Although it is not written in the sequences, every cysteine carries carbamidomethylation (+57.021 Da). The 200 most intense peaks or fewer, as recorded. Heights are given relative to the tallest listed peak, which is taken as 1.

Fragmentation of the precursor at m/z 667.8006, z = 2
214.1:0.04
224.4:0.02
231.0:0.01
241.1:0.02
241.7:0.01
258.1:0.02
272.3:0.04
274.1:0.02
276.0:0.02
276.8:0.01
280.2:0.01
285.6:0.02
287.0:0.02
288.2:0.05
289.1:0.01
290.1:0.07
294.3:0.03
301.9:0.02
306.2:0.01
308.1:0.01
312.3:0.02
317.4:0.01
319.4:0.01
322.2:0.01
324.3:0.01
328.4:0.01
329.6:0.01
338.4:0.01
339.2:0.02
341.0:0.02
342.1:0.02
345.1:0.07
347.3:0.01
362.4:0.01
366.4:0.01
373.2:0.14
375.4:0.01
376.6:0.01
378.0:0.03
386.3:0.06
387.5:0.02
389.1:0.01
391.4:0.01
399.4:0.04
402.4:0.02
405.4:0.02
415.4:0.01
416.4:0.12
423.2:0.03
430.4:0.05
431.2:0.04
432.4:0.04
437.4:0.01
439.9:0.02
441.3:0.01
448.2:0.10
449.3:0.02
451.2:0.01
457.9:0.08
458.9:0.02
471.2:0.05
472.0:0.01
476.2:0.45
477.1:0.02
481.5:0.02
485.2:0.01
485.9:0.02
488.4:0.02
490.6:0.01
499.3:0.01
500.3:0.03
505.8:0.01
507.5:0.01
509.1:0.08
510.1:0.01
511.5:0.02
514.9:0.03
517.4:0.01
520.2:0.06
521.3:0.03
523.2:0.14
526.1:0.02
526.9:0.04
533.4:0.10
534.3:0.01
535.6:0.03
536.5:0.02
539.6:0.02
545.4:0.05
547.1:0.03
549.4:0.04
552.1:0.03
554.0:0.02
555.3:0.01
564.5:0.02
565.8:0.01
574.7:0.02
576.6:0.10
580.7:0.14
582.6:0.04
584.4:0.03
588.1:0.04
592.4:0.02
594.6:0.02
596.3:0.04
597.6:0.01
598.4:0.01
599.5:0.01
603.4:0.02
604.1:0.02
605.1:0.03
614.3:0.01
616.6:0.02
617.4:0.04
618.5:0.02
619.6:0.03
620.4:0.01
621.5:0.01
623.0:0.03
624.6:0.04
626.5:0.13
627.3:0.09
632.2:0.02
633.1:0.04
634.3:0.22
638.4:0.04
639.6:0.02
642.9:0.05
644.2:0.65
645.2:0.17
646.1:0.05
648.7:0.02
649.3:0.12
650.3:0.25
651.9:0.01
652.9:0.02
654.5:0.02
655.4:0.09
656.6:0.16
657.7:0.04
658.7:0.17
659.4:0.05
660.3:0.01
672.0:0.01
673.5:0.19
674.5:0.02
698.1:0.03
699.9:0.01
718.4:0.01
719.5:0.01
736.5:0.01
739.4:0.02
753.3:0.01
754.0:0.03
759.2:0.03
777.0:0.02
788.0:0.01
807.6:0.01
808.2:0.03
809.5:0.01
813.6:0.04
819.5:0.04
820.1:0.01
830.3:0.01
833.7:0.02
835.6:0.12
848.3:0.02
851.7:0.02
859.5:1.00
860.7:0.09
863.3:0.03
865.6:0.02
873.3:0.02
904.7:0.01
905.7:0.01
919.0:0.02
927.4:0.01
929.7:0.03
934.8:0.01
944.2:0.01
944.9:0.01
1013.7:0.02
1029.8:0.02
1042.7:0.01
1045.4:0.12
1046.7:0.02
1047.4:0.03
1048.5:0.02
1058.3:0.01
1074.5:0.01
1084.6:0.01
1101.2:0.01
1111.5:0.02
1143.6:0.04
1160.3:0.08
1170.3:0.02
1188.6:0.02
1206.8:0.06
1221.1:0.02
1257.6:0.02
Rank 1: SSDWWPCQLR (99%)
Mods: only the fixed ones
Molecular formula: C59H83N17O17S
Precursor error: -0.5 ppm
Cleavages seen: 7 of 9
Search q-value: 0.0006
Measured neutral mass: 1333.587 Da
Residues the ladder does not order: L9-R10
Matched peaks:
- 859.5: y6
- 644.2: b5-18
- 476.2: b4
- 634.3: a5
- 673.5: y5
- 645.2: b5-18 isotope
- 658.7: prec-18^2+
- 523.2: y7^2+
- 580.7: y8^2+
- 416.4: y3
- 1045.4: y7
- 448.2: a4
- 576.6: y4
- 655.4: y5-18
- 860.7: y6 isotope
- 290.1: b3
- 288.2: y2
- 272.3: b3-18
- 399.4: y3-17
- 1047.4: b8
- 1048.5: b8 isotope
- 477.1: b4 isotope
- 674.5: y5 isotope

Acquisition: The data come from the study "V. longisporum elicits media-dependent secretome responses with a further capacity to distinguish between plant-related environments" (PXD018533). Origin (species): Verticillium longisporum. Sample details: strain: Vl43; material: culture supernatant (exoproteome); medium: simulated xylem medium; time: 4 days in test medium after 4 days pre-culture. Digested with trypsin. MS/MS on LTQ Orbitrap Velos, fragmentation by CID. MS2 resolution: low (0.5 m/z tolerance).